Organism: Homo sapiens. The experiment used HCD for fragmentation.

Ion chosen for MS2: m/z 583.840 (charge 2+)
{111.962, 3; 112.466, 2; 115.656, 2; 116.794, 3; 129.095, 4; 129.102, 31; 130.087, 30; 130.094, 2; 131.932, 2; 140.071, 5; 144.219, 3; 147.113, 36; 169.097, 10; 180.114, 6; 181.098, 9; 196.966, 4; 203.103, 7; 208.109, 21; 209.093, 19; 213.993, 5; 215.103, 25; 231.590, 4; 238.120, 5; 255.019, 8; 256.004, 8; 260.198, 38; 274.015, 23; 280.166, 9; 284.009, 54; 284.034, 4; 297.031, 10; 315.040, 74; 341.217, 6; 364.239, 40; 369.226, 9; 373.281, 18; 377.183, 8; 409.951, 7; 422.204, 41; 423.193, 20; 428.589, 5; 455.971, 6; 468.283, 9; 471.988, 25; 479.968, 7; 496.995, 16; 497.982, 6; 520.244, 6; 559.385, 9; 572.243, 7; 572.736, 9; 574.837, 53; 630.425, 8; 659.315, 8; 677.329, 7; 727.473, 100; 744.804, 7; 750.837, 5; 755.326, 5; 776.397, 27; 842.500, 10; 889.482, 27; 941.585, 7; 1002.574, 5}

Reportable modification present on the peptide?
No, there is none to report.

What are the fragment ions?
* 727.47 = y7
* 574.84 = precursor-H2O^2
* 422.20 = b4-H2O
* 364.24 = y7^2
* 260.20 = y2
* 147.11 = y1
* 129.10 = y1-H2O
* 130.09 = y1-NH3
* 889.48 = b9-H2O
* 776.40 = b8-H2O
* 215.10 = internal-VD
* 208.11 = b2-H2O
* 423.19 = b4-NH3
* 209.09 = b2-NH3
* 373.28 = y3
* 169.10 = internal-PA
* 842.50 = y8
* 559.39 = y5
* 468.28 = internal-PASVL
* 630.43 = y6
* 677.33 = b7-H2O
* 520.24 = b5-NH3

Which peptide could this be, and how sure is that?
1. QPVDPASVLLK (prob. 0.90)

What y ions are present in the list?
y1, y2, y3, y5, y6, y7 and y8.

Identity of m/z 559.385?
Peak m/z 559.385 -> y5: the last 5 residues (SVLLK), charge 1+.